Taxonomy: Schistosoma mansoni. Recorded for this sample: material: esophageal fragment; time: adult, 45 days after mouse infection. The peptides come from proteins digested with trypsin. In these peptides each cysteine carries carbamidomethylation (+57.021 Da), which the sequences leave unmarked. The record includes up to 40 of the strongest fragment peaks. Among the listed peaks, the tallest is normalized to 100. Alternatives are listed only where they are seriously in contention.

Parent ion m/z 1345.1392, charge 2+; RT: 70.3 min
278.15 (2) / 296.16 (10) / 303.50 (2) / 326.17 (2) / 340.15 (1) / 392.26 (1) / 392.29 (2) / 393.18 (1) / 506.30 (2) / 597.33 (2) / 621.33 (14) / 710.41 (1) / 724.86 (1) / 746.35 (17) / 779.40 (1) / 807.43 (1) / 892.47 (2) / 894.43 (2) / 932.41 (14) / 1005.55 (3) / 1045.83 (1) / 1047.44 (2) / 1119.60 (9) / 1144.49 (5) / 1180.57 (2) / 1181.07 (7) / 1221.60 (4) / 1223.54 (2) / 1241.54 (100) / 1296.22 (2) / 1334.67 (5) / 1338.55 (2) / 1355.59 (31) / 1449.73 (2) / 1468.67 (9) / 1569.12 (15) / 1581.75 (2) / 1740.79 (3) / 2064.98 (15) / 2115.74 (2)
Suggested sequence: DVDPPTPLDSALLNPPDADYSYSAR (90%)
Modified residues: none | Theoretical neutral mass: 2688.2555 Da | Precursor mass error: +3.1 ppm | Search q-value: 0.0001 | Organism: Schistosoma mansoni | Observed mass: 2688.264 Da
Fragment annotation: 278.15 (internal PPT-H2O) | 296.16 (internal PPT) | 326.17 (internal PLD) | 506.30 (internal PPTPL) | 597.33 (internal PLDSAL) | 621.33 (internal PPTPLD) | 746.35 (y6) | 932.41 (y8) | 1047.44 (y9) | 1144.49 (y10) | 1180.57 (y22++) | 1221.60 (b12) | 1223.54 (y11-H2O) | 1241.54 (y11) | 1334.67 (b13) | 1338.55 (y12-NH3) | 1355.59 (y12) | 1468.67 (y13) | 1581.75 (y14) | 2064.98 (y19)